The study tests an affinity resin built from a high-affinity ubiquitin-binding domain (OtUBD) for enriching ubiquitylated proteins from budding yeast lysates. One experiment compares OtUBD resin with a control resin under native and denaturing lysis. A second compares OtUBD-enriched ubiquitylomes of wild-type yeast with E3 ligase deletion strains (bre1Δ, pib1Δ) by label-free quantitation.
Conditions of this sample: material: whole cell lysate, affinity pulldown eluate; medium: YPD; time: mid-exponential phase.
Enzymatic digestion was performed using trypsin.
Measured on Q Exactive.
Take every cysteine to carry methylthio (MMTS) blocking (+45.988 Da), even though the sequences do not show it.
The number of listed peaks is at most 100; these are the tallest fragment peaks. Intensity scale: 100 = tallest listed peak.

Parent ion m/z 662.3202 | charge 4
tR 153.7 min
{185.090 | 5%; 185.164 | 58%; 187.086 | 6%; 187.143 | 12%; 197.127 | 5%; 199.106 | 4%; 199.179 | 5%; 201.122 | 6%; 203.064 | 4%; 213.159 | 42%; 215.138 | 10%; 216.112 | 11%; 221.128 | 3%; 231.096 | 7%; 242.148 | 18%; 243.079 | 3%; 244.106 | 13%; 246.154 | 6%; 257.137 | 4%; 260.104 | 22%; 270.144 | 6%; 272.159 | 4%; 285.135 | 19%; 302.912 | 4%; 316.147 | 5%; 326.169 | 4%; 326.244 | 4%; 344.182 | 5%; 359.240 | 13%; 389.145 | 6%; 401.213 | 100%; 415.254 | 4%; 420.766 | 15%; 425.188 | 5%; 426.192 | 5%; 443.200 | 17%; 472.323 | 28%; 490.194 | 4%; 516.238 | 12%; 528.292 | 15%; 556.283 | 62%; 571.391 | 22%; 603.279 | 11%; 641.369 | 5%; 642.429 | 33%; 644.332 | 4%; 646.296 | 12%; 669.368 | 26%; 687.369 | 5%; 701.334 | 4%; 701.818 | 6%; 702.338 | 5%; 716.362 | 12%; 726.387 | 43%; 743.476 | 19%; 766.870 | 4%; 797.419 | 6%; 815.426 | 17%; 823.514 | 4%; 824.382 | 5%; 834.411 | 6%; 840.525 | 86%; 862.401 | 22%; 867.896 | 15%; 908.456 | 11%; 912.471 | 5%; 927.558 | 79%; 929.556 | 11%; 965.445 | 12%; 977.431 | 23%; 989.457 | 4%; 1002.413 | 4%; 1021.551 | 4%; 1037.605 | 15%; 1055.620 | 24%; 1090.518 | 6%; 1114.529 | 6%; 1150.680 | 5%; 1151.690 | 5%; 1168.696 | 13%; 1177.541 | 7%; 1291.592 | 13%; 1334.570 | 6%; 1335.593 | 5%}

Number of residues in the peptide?
Residue count: 23.

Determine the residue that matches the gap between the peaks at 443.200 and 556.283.
Gap of 113.083 observed, consistent with residue mass 113.084 for leucine or isoleucine (L/I).

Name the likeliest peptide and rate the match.
  HFSALIGWSDLQNSIDSMKDPER | 0.99

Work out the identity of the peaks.
a2 257.14, internal SAL 272.16, b2 285.14, internal SDL 316.15, internal WSD 389.15, y3 401.21, b4-H2O 425.19, b4 443.20, y4 516.24, a5 528.29, b5 556.28, a6 641.37, y5 644.33, y11^2+ 646.30, b6 669.37, y12-NH3^2+ 701.82, b7 726.39, y13^2+ 766.87, y14^2+ 824.38, y7 862.40, y15^2+ 867.90, b8 912.47, y8 977.43, y17^2+ 989.46, y9 1090.52, b10 1114.53, y10 1177.54, y11 1291.59

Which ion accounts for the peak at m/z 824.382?
The identity of the m/z 824.382 peak is y14^2+: the last 14 residues (DLQNSIDSMKDPER), charge 2+.

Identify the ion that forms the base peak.
Identity of m/z 401.213: y3 - the last 3 residues (PER), charge 1+.